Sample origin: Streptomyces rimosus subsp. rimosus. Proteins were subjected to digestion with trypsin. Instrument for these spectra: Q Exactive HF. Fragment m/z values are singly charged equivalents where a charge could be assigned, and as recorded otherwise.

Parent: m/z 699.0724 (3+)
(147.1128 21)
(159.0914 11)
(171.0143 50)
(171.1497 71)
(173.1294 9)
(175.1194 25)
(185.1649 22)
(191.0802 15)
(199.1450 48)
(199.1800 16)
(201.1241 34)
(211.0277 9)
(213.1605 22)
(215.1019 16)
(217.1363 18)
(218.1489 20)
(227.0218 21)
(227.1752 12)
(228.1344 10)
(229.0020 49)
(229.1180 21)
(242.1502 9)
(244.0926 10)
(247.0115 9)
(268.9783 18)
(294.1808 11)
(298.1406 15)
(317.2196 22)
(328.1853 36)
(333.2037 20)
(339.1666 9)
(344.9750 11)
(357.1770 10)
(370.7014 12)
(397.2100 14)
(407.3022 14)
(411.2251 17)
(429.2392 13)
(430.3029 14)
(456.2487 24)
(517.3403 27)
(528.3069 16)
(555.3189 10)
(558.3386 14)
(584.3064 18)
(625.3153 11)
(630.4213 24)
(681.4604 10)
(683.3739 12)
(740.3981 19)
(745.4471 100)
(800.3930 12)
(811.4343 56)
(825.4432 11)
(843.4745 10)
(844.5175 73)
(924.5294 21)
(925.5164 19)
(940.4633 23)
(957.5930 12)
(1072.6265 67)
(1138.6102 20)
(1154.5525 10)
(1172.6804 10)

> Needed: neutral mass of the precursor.
Computed: 2094.195 Da. Method: (m/z − 1.00728) × 3.

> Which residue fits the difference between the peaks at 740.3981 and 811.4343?
The separation is 71.0362, consistent with alanine (A) at residue mass 71.0371.

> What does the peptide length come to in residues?
Its length is 21 residues.

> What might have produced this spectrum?
1. VVGDALQGALVDLVDLSLVAK: 99%

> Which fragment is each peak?
m/z 147.1128: y1
m/z 171.1497: a2
m/z 185.1649: internal-LV-CO
m/z 199.1450: b2
m/z 201.1241: y2-NH3
m/z 213.1605: internal-LV
m/z 215.1019: internal-VD
m/z 218.1489: y2
m/z 229.1180: internal-DL
m/z 242.1502: internal-LQ
m/z 244.0926: internal-GDA
m/z 317.2196: y3
m/z 328.1853: internal-LVD
m/z 357.1770: internal-GDAL
m/z 429.2392: internal-DLSL
m/z 430.3029: y4
m/z 517.3403: y5
m/z 528.3069: y10-NH3 2+
m/z 555.3189: b6
m/z 630.4213: y6
m/z 683.3739: b7
m/z 740.3981: b8
m/z 745.4471: y7
m/z 811.4343: b9
m/z 844.5175: y8
m/z 924.5294: b10
m/z 957.5930: y9
m/z 1072.6265: y10
m/z 1138.6102: b12

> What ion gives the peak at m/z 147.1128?
Peak m/z 147.1128 -> y1: the last residue (K), charge 1+.

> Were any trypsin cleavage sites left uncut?
Zero missed sites.

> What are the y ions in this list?
y1, y2, y3, y4, y5, y6, y7, y8, y9 and y10.

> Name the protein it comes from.
DNA protection during starvation protein (dps, A0ABY3YXL0), residues 15 to 35.